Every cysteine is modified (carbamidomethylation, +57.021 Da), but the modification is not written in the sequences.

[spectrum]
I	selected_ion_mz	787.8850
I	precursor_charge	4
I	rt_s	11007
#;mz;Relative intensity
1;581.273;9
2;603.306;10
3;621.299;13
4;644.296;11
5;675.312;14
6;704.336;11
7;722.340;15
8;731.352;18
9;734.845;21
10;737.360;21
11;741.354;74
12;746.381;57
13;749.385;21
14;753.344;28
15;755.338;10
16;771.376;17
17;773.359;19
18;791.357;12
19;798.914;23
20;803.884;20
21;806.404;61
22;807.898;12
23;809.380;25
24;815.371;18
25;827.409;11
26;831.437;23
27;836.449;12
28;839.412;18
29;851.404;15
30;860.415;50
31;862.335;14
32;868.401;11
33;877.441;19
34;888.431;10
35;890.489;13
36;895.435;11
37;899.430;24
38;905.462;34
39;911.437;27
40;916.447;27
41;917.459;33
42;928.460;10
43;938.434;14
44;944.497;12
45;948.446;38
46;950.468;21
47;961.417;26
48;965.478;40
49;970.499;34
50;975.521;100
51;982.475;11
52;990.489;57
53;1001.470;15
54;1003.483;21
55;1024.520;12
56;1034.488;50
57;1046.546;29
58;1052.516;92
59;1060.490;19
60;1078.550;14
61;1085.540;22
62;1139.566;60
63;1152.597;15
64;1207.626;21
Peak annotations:
749.385  y7
806.404  y8 +G
905.462  y9 +V
1139.566  y11 +YA
803.884  y16²⁺
860.415  y17²⁺ +L
990.489  y19²⁺ +FL
621.299  b6
722.340  b7 +T
809.380  b8 +S
888.431  y9-NH3
737.360  y15-H2O²⁺
851.404  y17-H2O²⁺
704.336  b7-H2O
791.357  b8-H2O
Best hit: EHSAPVTSSCLFLLDSGAHYAVGGTTDVTR
Certainty: good
Formula: C135H210N38O47S; Theoretical neutral mass: 3147.4931 Da; Precursor error: +5.6 ppm; Explained intensity: 26%

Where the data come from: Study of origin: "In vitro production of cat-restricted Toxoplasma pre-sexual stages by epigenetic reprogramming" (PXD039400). Species listed for the study: Homo sapiens and Toxoplasma gondii RH. Sample details: strain: RH AP2XII-1 mAID / AP2XI-2 mAID; material: infected human foreskin fibroblast cells; genotype: AP2XII-1 and AP2XI-2 conditional double knockdown (auxin-inducible degron); treatment: indole-3-acetic acid (AP2 depletion); time: 48 h; medium: DMEM with 10% fetal bovine serum. Cleavage enzyme: trypsin. The data come from Q Exactive HF.